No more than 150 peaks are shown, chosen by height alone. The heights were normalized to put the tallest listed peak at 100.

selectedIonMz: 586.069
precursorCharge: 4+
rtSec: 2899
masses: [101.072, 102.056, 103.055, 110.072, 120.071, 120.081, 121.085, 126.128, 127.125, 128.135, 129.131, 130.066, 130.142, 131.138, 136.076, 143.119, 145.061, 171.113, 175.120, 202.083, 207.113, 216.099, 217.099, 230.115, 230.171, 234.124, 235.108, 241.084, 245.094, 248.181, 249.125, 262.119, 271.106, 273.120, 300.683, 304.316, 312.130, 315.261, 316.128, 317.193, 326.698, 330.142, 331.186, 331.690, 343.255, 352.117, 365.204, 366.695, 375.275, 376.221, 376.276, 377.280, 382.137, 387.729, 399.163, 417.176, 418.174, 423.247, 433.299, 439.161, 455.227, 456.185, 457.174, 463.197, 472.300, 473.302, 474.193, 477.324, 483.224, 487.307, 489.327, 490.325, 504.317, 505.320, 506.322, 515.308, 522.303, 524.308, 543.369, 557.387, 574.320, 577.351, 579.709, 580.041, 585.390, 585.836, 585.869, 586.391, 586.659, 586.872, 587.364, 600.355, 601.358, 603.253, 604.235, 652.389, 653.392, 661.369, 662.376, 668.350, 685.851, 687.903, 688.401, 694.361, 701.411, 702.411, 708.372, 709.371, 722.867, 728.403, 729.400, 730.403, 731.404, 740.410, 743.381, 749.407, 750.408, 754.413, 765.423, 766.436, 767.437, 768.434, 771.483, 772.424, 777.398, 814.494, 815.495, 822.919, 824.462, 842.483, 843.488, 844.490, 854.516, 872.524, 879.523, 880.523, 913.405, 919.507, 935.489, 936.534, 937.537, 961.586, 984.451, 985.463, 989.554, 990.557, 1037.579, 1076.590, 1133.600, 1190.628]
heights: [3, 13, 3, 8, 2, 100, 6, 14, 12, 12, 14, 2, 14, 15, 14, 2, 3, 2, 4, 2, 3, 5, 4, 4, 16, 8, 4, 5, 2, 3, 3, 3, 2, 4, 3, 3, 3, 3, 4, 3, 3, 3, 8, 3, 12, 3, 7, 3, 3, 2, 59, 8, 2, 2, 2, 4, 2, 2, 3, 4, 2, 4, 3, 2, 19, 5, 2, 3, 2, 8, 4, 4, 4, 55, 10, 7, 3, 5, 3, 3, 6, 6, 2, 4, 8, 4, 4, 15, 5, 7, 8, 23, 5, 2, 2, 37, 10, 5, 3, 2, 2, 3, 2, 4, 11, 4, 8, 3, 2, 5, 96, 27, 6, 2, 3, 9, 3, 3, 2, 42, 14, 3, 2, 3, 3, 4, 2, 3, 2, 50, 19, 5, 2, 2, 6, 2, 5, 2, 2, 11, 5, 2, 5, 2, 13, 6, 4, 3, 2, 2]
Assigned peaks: 376.276: y1, 505.320: y2, 652.389: y3, 326.698: y3^2, 766.436: y4, 879.523: y5, 936.534: y6, 1037.579: y7, 935.489: y15^2, 343.255: b1, 472.300: b2, 600.355: b3, 729.400: b4, 842.483: b5, 989.554: b6, 1076.590: b7, 1133.600: b8, 1190.628: b9, 487.307: y2-H2O, 749.407: y4-NH3, 919.507: y6-NH3, 315.261: a1, 814.494: a5, 143.119: int GI-CO, 145.061: int SG, 171.113: int GI, 202.083: int SGG, 207.113: int FS-CO, 216.099: int NT, 217.099: int FS-H2O, 234.124: int NF-CO, 235.108: int FS, 262.119: int NF, 273.120: int GNT, 316.128: int SGGN, 330.142: int GGNT, 101.072: imm Q, 102.056: imm E, 120.081: imm F, 230.171: tag ion, 126.128: tag reporter, 127.125: tag reporter, 128.135: tag reporter, 129.131: tag reporter, 130.142: tag reporter, 131.138: tag reporter, 121.085: imm F+i, 377.280: y1+i, 473.302: b2+i, 506.322: y2+i, 601.358: b3+i, 653.392: y3+i, 730.403: b4+i, 731.404: b4+2i, 750.408: y4-NH3+i, 767.437: y4+i, 768.434: y4+2i, 815.495: a5+i, 843.488: b5+i, 844.490: b5+2i, 880.523: y5+i, 937.537: y6+i, 990.557: b6+i
Candidate: [+229.1629]-LEQELFSGGNTGINFEK[+229.1629] (very strong, 99%)
Modified residues: a TMT 6/10/11-plex tag on the N-terminus and a TMT 6/10/11-plex tag on K17
Elemental formula: C99[13C]8H167N23[15N]2O33
Monoisotopic mass: 2340.2367 Da
Matched intensity: 72%
Backbone bonds with an ion: 16 of 16
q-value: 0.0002
Neutral mass: 2340.247 Da

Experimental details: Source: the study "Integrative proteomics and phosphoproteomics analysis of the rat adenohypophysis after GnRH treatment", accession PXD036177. Biological source: Rattus norvegicus. Experimental condition: material: adenohypophysis; multiplexed conditions: negative control and GnRH (gonadorelin) treated. The protease used was trypsin. Spectra from Q Exactive HF, fragmentation method HCD.